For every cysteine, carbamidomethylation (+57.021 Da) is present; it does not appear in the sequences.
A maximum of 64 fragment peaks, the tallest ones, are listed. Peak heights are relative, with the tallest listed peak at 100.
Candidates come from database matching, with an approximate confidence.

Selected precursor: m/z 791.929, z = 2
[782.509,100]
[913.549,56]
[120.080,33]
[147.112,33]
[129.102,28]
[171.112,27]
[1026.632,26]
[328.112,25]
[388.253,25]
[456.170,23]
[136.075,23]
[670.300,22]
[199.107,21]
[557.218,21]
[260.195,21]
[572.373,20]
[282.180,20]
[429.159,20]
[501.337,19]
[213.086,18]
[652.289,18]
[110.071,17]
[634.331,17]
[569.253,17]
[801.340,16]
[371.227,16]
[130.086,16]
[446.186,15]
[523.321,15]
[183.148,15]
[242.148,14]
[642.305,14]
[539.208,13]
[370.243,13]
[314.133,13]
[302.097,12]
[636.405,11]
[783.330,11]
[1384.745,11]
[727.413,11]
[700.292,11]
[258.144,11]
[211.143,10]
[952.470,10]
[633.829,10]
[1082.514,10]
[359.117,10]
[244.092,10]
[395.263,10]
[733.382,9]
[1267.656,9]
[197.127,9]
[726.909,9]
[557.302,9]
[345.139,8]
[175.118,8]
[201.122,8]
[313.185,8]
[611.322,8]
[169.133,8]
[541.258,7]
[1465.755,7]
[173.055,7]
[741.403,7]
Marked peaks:
  147.112 y1 +K
  260.195 y2 +L
  388.253 y3 +Q
  501.337 y4 +I
  572.373 y5 +A
  782.509 y7 +PI
  913.549 y8 +M
  1026.632 y9 +L
  1384.745 y12 +DDQ
  741.403 y13++ +P
  199.107 b2 +TP
  314.133 b3 +D
  429.159 b4 +D
  557.218 b5 +Q
  670.300 b6 +L
  801.340 b7 +M
  1082.514 b10 +PIA
  129.102 y1-H2O
  130.086 y1-NH3
  370.243 y3-H2O
  371.227 y3-NH3
  539.208 b5-H2O
  652.289 b6-H2O
  783.330 b7-H2O
  171.112 a2
  642.305 a6
  183.148 int(PI-CO)
  211.143 int(PI)
  213.086 int(PD)
  242.148 int(QL)
  244.092 int(DQ)
  282.180 int(PIA)
  313.185 int(AIQ)
  328.112 int(PDD)
  359.117 int(DDQ)
  395.263 int(PIAI)
  456.170 int(PDDQ)
  523.321 int(PIAIQ)
  569.253 int(PDDQL)
  636.405 int(PIAIQL)
  700.292 int(PDDQLM)
ID: TPDDQLMPIAIQLK
Reliability: near certain, 99%
Modifications: none
Elemental formula: C70H119N17O22S
Calculated monoisotopic mass: 1581.8436 Da
Explained intensity: 75%
Bonds covered: 12 of 13
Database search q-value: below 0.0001
Organism: Sparus aurata
Measured neutral mass: 1581.843 Da
Residues the ladder does not order: P8-I9

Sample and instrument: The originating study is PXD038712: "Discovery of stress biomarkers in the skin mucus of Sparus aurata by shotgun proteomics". The biological source of the sample is Sparus aurata. Digested with trypsin. MS/MS acquired on Q Exactive.